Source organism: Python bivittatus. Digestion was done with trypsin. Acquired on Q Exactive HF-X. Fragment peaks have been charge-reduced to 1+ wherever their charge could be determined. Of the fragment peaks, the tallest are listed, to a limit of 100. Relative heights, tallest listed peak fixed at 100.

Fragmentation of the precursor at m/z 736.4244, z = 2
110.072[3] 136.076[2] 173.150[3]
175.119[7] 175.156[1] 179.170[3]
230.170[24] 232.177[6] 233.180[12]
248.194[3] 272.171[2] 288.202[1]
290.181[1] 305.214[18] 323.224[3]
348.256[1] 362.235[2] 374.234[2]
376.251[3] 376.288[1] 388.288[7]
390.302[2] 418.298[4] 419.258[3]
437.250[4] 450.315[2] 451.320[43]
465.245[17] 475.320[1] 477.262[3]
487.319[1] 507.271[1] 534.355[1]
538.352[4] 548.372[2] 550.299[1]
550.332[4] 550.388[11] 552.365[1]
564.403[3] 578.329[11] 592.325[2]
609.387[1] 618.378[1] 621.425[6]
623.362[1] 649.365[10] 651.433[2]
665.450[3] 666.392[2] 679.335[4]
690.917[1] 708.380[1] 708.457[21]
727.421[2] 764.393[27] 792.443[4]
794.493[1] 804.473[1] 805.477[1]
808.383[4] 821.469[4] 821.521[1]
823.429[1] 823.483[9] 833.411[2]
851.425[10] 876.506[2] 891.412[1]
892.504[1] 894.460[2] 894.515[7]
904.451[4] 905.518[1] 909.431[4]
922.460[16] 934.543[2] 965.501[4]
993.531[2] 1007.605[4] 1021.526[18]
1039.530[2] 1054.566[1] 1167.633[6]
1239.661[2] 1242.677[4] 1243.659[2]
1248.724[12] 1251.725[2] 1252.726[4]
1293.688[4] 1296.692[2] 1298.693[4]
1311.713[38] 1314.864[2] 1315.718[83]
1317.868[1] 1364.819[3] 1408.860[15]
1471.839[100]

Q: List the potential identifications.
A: (+304.21)-C(+57.02)LADSAVK(+304.21)
Estimated confidence: confident, 99%

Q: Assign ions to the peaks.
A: 305.214 = tag ion | 437.250 = a(1) | 451.320 = y(1) | 465.245 = b(1) | 550.332 = a(2) | 550.388 = y(2) | 578.329 = b(2) | 621.425 = y(3) | 649.365 = b(3) | 708.457 = y(4) | 727.421 = prec-H2O++ | 764.393 = b(4) | 805.477 = y(5)-H2O | 823.429 = a(5) | 823.483 = y(5) | 833.411 = b(5)-H2O | 851.425 = b(5) | 876.506 = y(6)-H2O | 894.460 = a(6) | 894.515 = y(6) | 904.451 = b(6)-H2O | 922.460 = b(6) | 993.531 = a(7) | 1007.605 = y(7) | 1021.526 = b(7) | 1471.839 = prec

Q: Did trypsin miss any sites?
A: Zero.

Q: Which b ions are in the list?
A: b1, b2, b3, b4, b5, b6 and b7.